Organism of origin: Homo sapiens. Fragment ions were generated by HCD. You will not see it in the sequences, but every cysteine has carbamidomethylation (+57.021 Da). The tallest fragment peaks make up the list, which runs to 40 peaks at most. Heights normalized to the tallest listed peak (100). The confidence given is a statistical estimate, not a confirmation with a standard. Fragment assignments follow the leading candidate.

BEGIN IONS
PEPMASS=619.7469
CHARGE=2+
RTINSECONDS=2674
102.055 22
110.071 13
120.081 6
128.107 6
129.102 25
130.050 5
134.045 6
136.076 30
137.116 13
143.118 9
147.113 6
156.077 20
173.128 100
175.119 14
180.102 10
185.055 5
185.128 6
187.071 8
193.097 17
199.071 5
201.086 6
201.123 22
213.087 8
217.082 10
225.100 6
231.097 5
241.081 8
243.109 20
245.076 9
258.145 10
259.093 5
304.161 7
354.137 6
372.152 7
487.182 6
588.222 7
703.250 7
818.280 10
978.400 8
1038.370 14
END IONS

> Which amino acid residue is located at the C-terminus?
It is histidine (H).

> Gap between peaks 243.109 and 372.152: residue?
A residue mass of 129.043, that of glutamate (E), matches the observed gap of 129.043.

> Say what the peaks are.
| m/z | ion |
|---|---|
| 156.077 | y1 |
| 243.109 | y2 |
| 372.152 | y3 |
| 487.182 | y4 |
| 588.222 | y5 |
| 703.250 | y6 |
| 818.280 | y7 |
| 1038.370 | y9 |
| 201.123 | b2 |
| 258.145 | b3 |
| 225.100 | y2-18 |
| 354.137 | y3-18 |
| 173.128 | a2 |
| 199.071 | int DT-18 |
| 217.082 | int DT |
| 245.076 | int DE |
| 102.055 | imm E |
| 110.071 | imm H |
| 136.076 | imm Y |

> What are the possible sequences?
SIGYDDTDESH
Posterior probability: 0.99

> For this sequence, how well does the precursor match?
+4.6 ppm, based on a calculated m/z of 619.7440.

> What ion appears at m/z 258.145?
m/z 258.145, ion b3, the first 3 residues (SIG), charge 1+.

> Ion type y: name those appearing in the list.
y1, y2, y3, y4, y5, y6, y7 and y9.

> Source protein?
Perilipin-2 (PLIN2, Q99541), residues 291 to 301.